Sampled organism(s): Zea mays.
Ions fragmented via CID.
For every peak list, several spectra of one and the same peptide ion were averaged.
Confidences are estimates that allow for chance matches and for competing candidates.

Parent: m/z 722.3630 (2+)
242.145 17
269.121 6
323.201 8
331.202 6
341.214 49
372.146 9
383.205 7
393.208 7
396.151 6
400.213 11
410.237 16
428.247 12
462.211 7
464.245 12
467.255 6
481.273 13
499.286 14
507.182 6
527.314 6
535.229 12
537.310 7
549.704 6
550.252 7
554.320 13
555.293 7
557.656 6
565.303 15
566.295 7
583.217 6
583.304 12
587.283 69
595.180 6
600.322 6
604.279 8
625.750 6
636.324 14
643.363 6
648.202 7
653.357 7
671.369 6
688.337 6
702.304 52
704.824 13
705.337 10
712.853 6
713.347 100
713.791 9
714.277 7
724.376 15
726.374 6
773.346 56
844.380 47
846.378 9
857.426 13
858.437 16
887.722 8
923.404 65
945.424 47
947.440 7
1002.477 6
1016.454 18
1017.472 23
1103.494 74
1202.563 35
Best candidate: QLVSATAADPSNGGR (prob. 0.99)
Chemical formula: C58H98N20O23; Theoretical neutral mass: 1442.7114 Da; Matched intensity: 64%; Backbone bonds with an ion: 8 of 14; Stretches of unproven order: Q1-L2, P10-R15
Fragment annotation: b2 (242.145), b3-H2O (323.201), b3 (341.214), b4-H2O (410.237), b4 (428.247), b5-H2O (481.273), b5 (499.286), b6-NH3 (583.304), y6 (587.283), b6 (600.322), a7 (643.363), b7-H2O (653.357), b7 (671.369), y7 (702.304), precursor-H2O^2 (713.347), y8 (773.346), y9 (844.380), b9 (857.426), y10 (945.424), y11 (1016.454), y11 M+1 (1017.472), y12 (1103.494), y13 (1202.563)